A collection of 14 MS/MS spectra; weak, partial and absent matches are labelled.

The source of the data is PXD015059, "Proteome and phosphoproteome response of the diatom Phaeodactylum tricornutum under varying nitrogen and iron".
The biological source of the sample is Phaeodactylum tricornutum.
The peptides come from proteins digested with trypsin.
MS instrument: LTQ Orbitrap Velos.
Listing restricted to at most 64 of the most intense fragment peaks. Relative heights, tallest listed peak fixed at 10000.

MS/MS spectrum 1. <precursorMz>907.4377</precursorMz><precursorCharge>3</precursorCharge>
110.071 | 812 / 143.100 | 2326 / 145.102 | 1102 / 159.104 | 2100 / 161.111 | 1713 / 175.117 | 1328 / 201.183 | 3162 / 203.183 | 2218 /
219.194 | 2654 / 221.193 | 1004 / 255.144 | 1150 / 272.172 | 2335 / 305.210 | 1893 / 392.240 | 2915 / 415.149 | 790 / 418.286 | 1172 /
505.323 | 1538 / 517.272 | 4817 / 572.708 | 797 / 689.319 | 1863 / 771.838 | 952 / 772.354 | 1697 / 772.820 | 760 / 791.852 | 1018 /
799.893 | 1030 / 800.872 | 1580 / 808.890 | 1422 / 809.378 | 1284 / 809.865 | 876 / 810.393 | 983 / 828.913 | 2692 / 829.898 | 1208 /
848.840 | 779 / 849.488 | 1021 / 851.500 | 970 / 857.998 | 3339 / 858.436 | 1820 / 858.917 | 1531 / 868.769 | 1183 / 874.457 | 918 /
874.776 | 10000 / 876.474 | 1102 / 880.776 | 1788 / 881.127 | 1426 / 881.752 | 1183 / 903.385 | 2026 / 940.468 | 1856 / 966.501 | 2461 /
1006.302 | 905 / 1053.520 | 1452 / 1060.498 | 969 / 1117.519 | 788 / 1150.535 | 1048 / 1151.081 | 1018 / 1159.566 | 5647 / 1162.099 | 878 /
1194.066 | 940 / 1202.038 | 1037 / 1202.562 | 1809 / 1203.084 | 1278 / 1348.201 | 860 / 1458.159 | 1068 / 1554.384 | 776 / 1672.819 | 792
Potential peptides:
1. [+304.2054]-SISTSADGTYK[+304.2054]MT[+79.9663]GDTGSPR | 0.85
Fragment assignments:
y1+	175.117
y2-NH3+	255.144
y2+	272.172
intact tag	305.210
b1+	392.240
b2+	505.323
y5+	517.272
y7+	689.319
y8-H3PO4+	772.354
y13-H3PO4++	828.913
p-H3PO4+++	874.776
y9-H3PO4+	903.385
b7+	966.501
b15-H3PO4++	1053.520

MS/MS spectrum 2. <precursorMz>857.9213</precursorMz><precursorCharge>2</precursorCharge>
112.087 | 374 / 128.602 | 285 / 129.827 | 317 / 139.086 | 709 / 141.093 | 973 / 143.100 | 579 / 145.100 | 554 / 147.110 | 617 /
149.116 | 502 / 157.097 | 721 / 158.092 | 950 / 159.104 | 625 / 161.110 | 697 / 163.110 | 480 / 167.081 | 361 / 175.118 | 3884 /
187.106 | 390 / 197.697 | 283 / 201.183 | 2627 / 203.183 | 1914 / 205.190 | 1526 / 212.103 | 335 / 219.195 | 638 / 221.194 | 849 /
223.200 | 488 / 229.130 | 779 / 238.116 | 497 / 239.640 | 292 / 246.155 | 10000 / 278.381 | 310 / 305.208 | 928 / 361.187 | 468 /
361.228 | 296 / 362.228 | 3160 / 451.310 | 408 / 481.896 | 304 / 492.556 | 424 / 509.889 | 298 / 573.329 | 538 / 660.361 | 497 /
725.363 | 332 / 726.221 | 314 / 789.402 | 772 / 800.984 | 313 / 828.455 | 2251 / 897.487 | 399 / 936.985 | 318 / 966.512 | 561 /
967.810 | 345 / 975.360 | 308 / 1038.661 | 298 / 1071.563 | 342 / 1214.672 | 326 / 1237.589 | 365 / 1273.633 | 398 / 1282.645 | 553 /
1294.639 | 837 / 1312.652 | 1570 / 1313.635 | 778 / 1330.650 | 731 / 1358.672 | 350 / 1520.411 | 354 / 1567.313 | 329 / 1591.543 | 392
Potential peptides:
1. [+304.2054]-GPSSSS[+79.9663]PASVLDAR | 0.80
2. [+304.2054]-GPSSS[+79.9663]SPASVLDAR | 0.10
3. [+304.2054]-GPSS[+79.9663]SSPASVLDAR | 0.05
Fragment assignments, assuming the first:
immonium R-NH3	112.087
y1-NH3+	158.092
y1+	175.118
SV internal	187.106
y2-NH3+	229.130
y2+	246.155
y3+	361.187
b1+	362.228
y5+	573.329
y6+	660.361
b6-H3PO4+	789.402
y8+	828.455
y9-H3PO4+	897.487
y11-H3PO4+	1071.563

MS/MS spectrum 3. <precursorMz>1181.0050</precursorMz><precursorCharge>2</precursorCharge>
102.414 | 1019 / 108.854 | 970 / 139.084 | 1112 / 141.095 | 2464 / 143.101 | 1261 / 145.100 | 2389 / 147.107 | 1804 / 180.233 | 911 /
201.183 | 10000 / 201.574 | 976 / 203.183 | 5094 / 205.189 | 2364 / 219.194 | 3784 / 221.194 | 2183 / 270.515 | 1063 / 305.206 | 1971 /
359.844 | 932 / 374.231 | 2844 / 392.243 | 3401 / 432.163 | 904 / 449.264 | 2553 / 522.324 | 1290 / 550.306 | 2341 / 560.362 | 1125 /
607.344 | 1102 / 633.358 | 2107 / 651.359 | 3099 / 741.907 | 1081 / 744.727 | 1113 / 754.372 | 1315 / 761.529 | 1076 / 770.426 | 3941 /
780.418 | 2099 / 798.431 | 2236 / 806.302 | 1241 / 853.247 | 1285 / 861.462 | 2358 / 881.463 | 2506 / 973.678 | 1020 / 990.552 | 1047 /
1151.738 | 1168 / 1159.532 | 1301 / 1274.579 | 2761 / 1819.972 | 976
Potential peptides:
1. [+304.2054]-SGTTFM[+15.9949]YDDM[+15.9949]K[+304.2054]ES[+79.9663]E | 0.70
2. [+304.2054]-SGTTFM[+15.9949]Y[+79.9663]DDM[+15.9949]K[+304.2054]ESE | 0.20
Fragment assignments, assuming the first:
b1+	392.243
b2+	449.264
b3+	550.306
b4+	651.359
b5-H2O+	780.418
b5+	798.431
b6-CH4SO+	881.463
b9-CH4SO+	1274.579

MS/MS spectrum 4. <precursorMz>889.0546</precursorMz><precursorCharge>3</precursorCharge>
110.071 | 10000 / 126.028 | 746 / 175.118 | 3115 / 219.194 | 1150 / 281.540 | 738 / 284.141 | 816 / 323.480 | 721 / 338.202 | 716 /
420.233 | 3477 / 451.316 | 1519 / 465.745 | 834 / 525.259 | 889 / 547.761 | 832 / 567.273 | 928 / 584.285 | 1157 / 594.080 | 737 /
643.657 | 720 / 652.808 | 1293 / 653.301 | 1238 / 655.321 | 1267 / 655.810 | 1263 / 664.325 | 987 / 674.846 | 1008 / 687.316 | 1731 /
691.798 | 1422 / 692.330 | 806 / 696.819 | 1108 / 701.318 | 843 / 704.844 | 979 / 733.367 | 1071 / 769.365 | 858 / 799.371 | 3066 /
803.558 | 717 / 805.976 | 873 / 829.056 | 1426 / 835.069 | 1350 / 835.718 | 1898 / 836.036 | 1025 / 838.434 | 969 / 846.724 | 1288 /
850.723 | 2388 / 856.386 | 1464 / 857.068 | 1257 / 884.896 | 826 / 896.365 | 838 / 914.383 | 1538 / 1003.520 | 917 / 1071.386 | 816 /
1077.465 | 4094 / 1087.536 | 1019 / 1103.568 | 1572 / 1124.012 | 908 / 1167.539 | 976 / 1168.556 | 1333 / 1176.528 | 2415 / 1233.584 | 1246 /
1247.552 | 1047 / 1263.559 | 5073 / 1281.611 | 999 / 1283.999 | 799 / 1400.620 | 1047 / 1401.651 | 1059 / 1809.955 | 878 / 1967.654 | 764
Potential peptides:
1. [+304.2054]-DM[+15.9949]VATNNTHSVYDSS[+79.9663]SSFFR | 0.25
2. [+304.2054]-DM[+15.9949]VATNNTHSVYDSSS[+79.9663]SFFR | 0.25
3. [+304.2054]-DM[+15.9949]VATNNTHSVYDSSSS[+79.9663]FFR | 0.20
4. [+304.2054]-DM[+15.9949]VATNNTHSVYDS[+79.9663]SSSFFR | 0.15
Fragment assignments, assuming the first:
immonium H	110.071
y1+	175.118
b1+	420.233
b2+	567.273
b9++	652.808
b10-H2O++	687.316
y7-H3PO4+	799.371
b5+	838.434
p-H3PO4+++	856.386
b13++	884.896
y15++	914.383
y9-H3PO4+	1077.465
b8+	1167.539
y10-H3PO4+	1176.528
y11-H3PO4+	1263.559
y12-H3PO4+	1400.620

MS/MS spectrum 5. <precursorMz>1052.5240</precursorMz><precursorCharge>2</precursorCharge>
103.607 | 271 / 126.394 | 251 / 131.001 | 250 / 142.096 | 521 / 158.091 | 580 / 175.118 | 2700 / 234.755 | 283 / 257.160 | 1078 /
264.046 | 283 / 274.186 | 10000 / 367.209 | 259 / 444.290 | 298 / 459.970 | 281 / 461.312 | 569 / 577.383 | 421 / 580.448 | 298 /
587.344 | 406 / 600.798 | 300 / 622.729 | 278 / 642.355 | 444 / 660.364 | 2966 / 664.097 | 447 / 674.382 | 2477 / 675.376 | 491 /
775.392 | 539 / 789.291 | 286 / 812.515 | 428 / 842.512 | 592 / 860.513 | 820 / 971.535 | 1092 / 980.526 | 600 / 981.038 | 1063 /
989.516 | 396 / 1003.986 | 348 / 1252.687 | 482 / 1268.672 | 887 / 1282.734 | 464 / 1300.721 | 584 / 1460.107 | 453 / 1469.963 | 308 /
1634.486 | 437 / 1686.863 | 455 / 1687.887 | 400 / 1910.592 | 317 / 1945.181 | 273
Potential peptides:
1. [+304.2054]-RGSS[+79.9663]PVM[+15.9949]ITDALSDVR | 0.55
2. [+304.2054]-RGS[+79.9663]SPVM[+15.9949]ITDALSDVR | 0.35
Fragment assignments, assuming the first:
y1-NH3+	158.091
y1+	175.118
y2-NH3+	257.160
y2+	274.186
b1+	461.312
y6-H2O+	642.355
y6+	660.364
b4-H3PO4+	674.382
y7+	775.392
y9+	989.516
y12-CH4SO+	1268.672

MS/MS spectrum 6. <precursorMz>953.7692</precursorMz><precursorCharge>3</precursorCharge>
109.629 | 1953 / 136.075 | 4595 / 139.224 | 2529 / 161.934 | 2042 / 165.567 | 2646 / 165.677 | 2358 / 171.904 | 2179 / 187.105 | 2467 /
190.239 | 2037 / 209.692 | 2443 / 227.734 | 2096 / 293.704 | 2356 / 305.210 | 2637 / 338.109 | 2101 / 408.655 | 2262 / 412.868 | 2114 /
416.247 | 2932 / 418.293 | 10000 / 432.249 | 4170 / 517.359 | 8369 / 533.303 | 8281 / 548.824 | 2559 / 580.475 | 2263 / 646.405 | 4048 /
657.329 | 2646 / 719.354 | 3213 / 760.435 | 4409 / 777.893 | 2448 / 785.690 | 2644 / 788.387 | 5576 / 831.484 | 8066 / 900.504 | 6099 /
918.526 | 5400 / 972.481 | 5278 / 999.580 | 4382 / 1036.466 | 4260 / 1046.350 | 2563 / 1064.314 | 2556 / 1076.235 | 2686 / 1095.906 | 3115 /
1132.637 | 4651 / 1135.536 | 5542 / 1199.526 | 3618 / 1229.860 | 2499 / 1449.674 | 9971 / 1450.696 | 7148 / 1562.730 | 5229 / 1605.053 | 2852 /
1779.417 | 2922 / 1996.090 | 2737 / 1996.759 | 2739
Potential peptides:
1. [+304.2054]-IVENASVDSDDIYTM[+15.9949]S[+79.9663]GETGSLR | 0.98
Fragment assignments:
immonium Y	136.075
SV internal	187.105
intact tag	305.210
b1+	418.293
y4+	432.249
b2+	517.359
y5+	533.303
b3+	646.405
y7+	719.354
b4+	760.435
y8-H3PO4+	788.387
b5+	831.484
b6-H2O+	900.504
b6+	918.526
b7-H2O+	999.580
y10-H3PO4+	1036.466
b8+	1132.637
y11-H3PO4+	1199.526
b11+	1449.674

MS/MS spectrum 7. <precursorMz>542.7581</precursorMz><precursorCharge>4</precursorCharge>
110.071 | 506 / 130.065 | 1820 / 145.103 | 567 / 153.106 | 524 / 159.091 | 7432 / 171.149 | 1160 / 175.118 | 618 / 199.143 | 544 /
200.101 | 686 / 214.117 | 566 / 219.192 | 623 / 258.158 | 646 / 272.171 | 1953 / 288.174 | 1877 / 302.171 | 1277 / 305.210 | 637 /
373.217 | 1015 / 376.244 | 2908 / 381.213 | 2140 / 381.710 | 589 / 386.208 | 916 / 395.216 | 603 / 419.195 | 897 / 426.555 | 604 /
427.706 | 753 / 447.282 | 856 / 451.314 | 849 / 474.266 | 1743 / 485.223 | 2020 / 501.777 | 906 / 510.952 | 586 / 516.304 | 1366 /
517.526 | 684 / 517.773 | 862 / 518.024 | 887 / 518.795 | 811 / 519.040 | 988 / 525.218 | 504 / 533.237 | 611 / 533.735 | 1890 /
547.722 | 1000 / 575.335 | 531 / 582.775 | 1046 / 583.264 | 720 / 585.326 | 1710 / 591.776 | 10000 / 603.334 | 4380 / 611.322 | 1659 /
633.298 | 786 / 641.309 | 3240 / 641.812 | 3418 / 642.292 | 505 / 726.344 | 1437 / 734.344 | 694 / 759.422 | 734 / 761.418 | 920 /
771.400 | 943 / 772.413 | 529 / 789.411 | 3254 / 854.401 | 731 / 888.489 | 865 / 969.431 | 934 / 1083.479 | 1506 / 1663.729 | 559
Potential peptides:
1. [+304.2054]-AAS[+79.9663]SWVVNDQDHTTPR | 0.75
2. [+304.2054]-AASS[+79.9663]WVVNDQDHTTPR | 0.20
Fragment assignments, assuming the first:
immonium H	110.071
immonium W	159.091
VV-CO internal	171.149
y1+	175.118
VV internal	199.143
VN internal	214.117
y2+	272.171
intact tag	305.210
y3+	373.217
b1+	376.244
y7-NH3++	419.195
y7++	427.706
b2+	447.282
y4+	474.266
y8++	485.223
b3-H3PO4+	516.304
y9-H2O++	533.237
y9-NH3++	533.735
y10-H2O++	582.775
y10-NH3++	583.264
y10++	591.776
b4-H3PO4+	603.334
y5+	611.322
y11++	641.309
y11++ 13C	641.812
y6+	726.344
y12++	734.344
b5-H3PO4+	789.411
y7+	854.401
b6-H3PO4+	888.489
y8+	969.431
y9+	1083.479

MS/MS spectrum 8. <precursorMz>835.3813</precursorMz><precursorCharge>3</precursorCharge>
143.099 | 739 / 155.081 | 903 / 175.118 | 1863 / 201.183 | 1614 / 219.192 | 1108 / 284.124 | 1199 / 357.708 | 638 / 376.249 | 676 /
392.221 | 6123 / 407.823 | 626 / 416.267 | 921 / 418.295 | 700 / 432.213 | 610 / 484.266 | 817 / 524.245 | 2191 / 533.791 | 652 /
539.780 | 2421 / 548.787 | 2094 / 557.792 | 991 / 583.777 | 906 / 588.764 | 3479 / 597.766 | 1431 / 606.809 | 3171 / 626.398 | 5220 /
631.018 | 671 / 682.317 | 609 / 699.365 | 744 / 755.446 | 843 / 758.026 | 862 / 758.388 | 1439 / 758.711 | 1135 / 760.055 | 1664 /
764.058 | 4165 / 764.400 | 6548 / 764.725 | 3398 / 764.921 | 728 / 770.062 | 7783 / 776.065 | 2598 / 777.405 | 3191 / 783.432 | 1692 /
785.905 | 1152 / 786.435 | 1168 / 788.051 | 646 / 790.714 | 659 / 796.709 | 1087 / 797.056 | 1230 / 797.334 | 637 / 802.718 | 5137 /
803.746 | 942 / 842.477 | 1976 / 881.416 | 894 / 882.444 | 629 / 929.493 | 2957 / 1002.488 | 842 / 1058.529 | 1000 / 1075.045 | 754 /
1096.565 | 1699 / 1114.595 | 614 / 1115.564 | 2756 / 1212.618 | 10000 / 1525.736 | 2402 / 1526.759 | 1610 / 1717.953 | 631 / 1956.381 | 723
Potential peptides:
1. [+304.2054]-S[+79.9663]RPSS[+79.9663]PSEPGESSEPLLQR | 0.55
2. [+304.2054]-SRPS[+79.9663]S[+79.9663]PSEPGESSEPLLQR | 0.40
Fragment assignments, assuming the first:
y1+	175.118
EPG internal	284.124
b4-H3PO4++	357.708
y3+	416.267
b8-H3PO4++	597.766
y11++	606.809
y5+	626.398
y6+	755.446
p-H3PO4+++	802.718
y7+	842.477
b5-H3PO4+	881.416
y8+	929.493
y9+	1058.529
y10+	1115.564
y11+	1212.618
y14+	1525.736

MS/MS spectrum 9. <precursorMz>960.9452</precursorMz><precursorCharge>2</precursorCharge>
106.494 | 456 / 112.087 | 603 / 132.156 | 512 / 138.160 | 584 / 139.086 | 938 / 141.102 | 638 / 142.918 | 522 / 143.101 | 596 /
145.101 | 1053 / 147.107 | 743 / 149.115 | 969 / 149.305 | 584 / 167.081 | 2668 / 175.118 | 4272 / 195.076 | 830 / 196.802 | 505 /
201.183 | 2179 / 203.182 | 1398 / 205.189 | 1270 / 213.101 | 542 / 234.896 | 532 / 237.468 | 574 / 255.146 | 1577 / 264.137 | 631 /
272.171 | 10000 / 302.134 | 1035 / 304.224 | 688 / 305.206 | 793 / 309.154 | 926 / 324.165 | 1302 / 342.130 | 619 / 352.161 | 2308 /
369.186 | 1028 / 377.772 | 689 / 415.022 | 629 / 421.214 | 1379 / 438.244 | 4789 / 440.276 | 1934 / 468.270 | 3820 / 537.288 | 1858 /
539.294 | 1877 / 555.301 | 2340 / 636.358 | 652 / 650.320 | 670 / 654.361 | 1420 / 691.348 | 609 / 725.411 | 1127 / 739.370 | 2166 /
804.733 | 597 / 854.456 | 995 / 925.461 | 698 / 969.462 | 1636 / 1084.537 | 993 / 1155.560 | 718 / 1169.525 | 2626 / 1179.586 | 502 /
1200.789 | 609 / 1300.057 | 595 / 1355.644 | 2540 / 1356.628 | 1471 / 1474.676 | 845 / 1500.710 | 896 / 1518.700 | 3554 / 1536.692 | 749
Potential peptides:
1. [+304.2054]-YSVAETEAETPS[+79.9663]PR | 0.98
Fragment assignments:
immonium R-NH3	112.087
y1+	175.118
y2-NH3+	255.146
y2+	272.171
AET internal	302.134
y4-H3PO4+	438.244
a1+	440.276
b1+	468.270
b2-H2O+	537.288
y5-H3PO4+	539.294
b2+	555.301
b3-H2O+	636.358
b3+	654.361
b4+	725.411
y7-H3PO4+	739.370
b5+	854.456
y9-H3PO4+	969.462
b7+	1084.537
b8+	1155.560
y11-H3PO4+	1169.525
y13-H3PO4+	1355.644

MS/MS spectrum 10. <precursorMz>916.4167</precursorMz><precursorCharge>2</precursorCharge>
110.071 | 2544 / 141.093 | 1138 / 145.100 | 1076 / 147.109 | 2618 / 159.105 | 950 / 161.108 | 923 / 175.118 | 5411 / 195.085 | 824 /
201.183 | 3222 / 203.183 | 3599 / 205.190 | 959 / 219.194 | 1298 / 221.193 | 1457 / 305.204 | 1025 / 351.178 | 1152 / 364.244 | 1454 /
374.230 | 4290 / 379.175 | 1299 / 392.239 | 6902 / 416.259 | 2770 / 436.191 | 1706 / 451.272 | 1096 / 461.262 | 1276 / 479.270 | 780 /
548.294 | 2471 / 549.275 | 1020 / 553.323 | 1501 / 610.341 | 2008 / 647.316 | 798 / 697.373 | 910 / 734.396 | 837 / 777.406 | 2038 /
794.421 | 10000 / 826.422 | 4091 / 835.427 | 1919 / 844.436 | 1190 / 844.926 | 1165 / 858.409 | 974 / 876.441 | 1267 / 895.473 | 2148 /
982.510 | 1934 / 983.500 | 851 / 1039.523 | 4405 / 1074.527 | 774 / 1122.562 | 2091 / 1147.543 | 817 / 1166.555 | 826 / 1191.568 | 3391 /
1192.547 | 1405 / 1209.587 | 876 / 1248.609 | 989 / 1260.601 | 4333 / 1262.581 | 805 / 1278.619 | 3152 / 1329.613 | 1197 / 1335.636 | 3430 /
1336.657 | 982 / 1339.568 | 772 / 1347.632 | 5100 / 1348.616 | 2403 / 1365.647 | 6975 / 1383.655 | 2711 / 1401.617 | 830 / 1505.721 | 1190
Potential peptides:
1. [+304.2054]-SSS[+79.9663]M[+15.9949]GSTPSGHGIAR | 0.85
2. [+304.2054]-SS[+79.9663]SM[+15.9949]GSTPSGHGIAR | 0.10
Fragment assignments, assuming the first:
immonium H	110.071
y1+	175.118
a1+	364.244
b1+	392.239
y4+	416.259
PSGHG internal	436.191
b2-H2O+	461.262
b2+	479.270
b3-H3PO4+	548.294
PSGHGI internal	549.275
y5+	553.323
y6+	610.341
y7+	697.373
y8-NH3+	777.406
y8+	794.421
y9+	895.473
y10+	982.510
y11+	1039.523
y12-CH4SO+	1122.562

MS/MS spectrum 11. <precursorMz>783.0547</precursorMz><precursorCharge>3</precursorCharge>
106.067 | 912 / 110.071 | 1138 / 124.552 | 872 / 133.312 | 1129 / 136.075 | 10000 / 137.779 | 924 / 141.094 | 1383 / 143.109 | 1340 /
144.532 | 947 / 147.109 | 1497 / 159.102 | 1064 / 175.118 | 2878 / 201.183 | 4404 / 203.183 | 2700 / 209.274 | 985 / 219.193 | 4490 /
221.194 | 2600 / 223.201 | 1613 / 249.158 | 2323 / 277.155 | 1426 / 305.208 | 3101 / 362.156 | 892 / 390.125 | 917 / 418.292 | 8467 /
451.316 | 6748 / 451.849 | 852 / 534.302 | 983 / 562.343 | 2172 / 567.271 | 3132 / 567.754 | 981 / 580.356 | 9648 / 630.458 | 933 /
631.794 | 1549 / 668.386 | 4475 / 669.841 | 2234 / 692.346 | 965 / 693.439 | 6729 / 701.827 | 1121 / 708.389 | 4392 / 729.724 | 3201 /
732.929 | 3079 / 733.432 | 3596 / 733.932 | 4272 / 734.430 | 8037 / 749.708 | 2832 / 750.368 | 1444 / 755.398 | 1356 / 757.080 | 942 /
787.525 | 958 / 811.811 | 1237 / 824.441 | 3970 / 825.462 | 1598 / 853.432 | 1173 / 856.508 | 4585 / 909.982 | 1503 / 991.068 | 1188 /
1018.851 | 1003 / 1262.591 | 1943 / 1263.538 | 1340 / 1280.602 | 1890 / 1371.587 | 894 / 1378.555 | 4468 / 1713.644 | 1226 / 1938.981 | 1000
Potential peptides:
1. [+304.2054]-IYSSS[+79.9663]PDDELYLEK[+304.2054] | 0.75
2. [+304.2054]-IYSS[+79.9663]SPDDELYLEK[+304.2054] | 0.25
Fragment assignments, assuming the first:
immonium Y	136.075
intact tag	305.208
b1+	418.292
y1+	451.316
y2-H2O+	562.343
y2+	580.356
b3+	668.386
y3+	693.439
b5-H3PO4+	824.441
y4+	856.508
b9-H3PO4+	1280.602
b9+	1378.555

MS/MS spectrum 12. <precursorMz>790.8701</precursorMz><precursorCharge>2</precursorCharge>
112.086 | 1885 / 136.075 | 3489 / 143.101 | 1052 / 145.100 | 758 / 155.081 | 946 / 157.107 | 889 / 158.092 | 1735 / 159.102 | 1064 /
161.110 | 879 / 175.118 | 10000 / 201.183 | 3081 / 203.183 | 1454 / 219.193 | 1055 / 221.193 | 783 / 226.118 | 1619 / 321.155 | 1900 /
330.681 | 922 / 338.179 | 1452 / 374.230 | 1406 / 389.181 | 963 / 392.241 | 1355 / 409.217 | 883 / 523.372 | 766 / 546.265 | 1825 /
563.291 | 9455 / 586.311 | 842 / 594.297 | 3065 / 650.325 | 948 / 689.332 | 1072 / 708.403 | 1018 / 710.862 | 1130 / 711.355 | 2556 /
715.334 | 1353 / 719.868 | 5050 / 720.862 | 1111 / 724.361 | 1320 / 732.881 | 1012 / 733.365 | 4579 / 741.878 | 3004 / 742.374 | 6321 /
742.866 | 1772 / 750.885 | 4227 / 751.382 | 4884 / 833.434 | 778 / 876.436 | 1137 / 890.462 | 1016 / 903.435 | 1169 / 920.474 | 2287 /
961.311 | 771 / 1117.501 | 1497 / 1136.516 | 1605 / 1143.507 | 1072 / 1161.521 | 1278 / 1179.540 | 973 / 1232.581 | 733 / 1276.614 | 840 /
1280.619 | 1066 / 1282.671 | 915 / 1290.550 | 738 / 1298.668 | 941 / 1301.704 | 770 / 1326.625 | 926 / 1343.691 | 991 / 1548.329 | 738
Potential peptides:
1. [+304.2054]-SSDRTS[+79.9663]PGAYR | 0.45
2. [+304.2054]-SSDRT[+79.9663]SPGAYR | 0.45
Fragment assignments, assuming the first:
immonium R-NH3	112.086
immonium Y	136.075
y1-H2O+	157.107
y1-NH3+	158.092
y1+	175.118
PGA internal	226.118
y2-NH3+	321.155
y2+	338.179
PGAY internal	389.181
b1+	392.241
y3+	409.217
y5-NH3+	546.265
y5+	563.291
b3+	594.297
b4-NH3+	733.365
p-H3PO4++	741.878
b5-H2O+	833.434
b6-H3PO4+	920.474

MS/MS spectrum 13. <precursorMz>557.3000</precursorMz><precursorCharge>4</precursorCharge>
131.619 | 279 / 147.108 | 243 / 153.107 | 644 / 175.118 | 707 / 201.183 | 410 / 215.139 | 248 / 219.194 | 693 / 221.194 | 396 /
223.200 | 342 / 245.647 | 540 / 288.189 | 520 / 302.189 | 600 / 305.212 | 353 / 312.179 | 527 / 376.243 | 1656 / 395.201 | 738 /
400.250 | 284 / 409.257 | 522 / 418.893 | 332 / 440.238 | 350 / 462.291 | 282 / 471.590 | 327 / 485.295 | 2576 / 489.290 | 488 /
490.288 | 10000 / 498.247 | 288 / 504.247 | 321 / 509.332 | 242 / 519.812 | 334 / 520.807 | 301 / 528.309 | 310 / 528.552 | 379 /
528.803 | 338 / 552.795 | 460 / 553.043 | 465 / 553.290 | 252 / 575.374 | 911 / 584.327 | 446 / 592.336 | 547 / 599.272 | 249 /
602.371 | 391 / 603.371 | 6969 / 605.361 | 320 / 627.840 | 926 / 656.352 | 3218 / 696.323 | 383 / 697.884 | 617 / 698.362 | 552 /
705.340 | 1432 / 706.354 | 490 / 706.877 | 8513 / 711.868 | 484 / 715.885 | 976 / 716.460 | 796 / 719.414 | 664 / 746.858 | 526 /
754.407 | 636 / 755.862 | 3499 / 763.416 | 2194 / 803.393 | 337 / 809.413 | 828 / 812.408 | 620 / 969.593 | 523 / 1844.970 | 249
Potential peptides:
1. [+304.2054]-ANILTGSES[+79.9663]PK[+304.2054]QHR | 0.98
Fragment assignments:
y1+	175.118
LT internal	215.139
intact tag	305.212
y2+	312.179
b1+	376.243
y3+	440.238
a2+	462.291
y5++	485.295
b2+	490.288
y10+++	504.247
y6-H3PO4++	519.812
p-H2O++++	552.795
p-NH3++++	553.043
p-NH3++++ 13C	553.290
a3+	575.374
y7-H3PO4++	584.327
b3+	603.371
y8-H3PO4++	627.840
y9-H3PO4++	656.352
y9-H2O++	696.323
y9++	705.340
y10-H3PO4++	706.877
b4+	716.460
y10-H2O++	746.858
y10++	755.862
y11-H3PO4++	763.416
y11-H2O++	803.393
y11++	812.408
y5+	969.593

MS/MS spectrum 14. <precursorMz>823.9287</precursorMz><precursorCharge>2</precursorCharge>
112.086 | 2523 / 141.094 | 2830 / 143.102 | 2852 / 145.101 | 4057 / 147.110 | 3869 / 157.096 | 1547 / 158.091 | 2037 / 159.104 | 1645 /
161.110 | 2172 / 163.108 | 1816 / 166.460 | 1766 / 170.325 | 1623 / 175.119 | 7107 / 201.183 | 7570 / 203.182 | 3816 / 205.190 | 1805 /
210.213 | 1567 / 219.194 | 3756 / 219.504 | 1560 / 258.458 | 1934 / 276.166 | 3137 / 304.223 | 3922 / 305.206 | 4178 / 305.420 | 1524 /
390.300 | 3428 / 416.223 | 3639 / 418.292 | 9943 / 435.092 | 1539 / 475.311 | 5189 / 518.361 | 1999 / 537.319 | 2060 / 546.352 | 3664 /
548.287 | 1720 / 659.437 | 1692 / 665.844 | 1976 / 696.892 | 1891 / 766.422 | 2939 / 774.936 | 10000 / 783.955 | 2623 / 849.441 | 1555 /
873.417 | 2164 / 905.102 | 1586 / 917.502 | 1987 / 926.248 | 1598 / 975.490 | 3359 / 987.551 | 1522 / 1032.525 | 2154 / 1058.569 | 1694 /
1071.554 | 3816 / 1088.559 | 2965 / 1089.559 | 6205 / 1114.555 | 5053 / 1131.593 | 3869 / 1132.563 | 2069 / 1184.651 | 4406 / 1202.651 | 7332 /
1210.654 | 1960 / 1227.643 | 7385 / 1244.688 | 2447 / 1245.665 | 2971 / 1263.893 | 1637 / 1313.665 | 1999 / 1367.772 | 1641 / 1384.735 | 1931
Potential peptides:
1. [+304.2054]-LGALSGSSRAS[+79.9663]TR | 0.70
2. [+304.2054]-LGALS[+79.9663]GSSRASTR | 0.10
3. [+304.2054]-LGALSGSS[+79.9663]RASTR | 0.05
4. [+304.2054]-LGALSGSSRAST[+79.9663]R | 0.05
Fragment assignments, assuming the first:
immonium R-NH3	112.086
y1-NH3+	158.091
y1+	175.119
y2+	276.166
a1+	390.300
y4-H3PO4+	416.223
b1+	418.292
b2+	475.311
a3+	518.361
b3+	546.352
b4+	659.437
p-H3PO4++	774.936
y12-H3PO4+	1131.593